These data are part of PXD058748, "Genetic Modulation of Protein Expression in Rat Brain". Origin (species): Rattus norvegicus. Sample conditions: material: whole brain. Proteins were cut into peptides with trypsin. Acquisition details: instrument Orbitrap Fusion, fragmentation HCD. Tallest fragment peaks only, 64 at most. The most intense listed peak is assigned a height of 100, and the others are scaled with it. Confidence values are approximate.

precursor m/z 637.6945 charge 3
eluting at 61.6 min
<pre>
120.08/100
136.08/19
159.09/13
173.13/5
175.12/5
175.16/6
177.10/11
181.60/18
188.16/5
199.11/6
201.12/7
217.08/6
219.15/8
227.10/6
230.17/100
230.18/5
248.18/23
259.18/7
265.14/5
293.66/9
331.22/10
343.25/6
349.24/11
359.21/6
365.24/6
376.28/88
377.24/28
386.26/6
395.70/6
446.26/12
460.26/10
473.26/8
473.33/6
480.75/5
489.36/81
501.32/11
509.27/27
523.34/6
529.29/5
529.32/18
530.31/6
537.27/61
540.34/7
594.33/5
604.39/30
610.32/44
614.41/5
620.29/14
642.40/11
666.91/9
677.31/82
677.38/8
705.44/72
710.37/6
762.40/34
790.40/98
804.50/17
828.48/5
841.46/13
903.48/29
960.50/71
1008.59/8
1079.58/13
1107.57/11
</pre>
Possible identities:
#1 [TMT6plex]-TEC[Carbamidomethyl]GLLGFVTDLK[TMT6plex]: 99%
Mods: a TMT 6/10/11-plex tag on the N-terminus, carbamidomethylation on C3 and a TMT 6/10/11-plex tag on K13
Chemical formula: C80[13C]8H145N17[15N]2O25S
Calculated monoisotopic mass: 1910.0589 Da
Precursor error: +1.5 ppm
Explained intensity: 64%
Bonds covered: 12 of 12
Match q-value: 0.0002
Precursor neutral mass: 1910.062 Da
Residues the ladder does not order: none
Interpreted peaks: 120.08: imm. F, 173.13: int. VT-CO, 201.12: int. VT, 217.08: int. TD, 230.17: whole tag, 331.22: b1, 376.28: y1, 460.26: b2, 489.36: y2, 604.39: y3, 620.29: b3, 677.31: b4, 705.44: y4, 762.40: a5, 790.40: b5, 804.50: y5, 903.48: b6, 960.50: b7, 1008.59: y7, 1079.58: a8, 1107.57: b8